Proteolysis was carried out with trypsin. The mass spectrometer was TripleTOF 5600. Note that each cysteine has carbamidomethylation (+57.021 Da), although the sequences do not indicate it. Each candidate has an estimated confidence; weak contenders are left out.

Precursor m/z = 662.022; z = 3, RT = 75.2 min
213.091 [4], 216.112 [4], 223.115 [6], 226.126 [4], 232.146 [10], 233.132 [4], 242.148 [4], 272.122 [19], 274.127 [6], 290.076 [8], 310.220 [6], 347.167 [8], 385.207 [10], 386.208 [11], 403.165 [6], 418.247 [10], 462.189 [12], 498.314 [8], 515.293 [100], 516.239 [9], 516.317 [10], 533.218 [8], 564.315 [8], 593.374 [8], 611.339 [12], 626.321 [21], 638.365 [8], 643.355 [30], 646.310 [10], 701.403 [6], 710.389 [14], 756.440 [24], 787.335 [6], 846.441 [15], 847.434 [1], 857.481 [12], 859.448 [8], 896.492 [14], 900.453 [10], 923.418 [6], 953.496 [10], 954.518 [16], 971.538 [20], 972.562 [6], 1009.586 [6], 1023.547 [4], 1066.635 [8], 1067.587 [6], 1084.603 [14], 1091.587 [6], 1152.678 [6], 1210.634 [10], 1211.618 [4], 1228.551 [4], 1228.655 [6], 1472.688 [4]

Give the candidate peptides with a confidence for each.
DGVILCELINTLQPGSVR
Chance of being right: 99%
Other candidates: -

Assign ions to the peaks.
242.148: LQ internal | 272.122: b(3) | 385.207: b(4) | 403.165: LCE internal | 418.247: y(4) | 515.293: y(5) | 626.321: y(6)-NH3 | 643.355: y(6) | 756.440: y(7) | 857.481: y(8) | 900.453: b(8) | 954.518: y(9)-NH3 | 971.538: y(9) | 1067.587: y(10)-NH3 | 1084.603: y(10) | 1210.634: b(11)-H2O | 1211.618: b(11)-NH3

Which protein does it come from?
Calponin (LOC110486482, A0A060XQE9), residues 55 to 72; number of other genes with the same peptide: 1.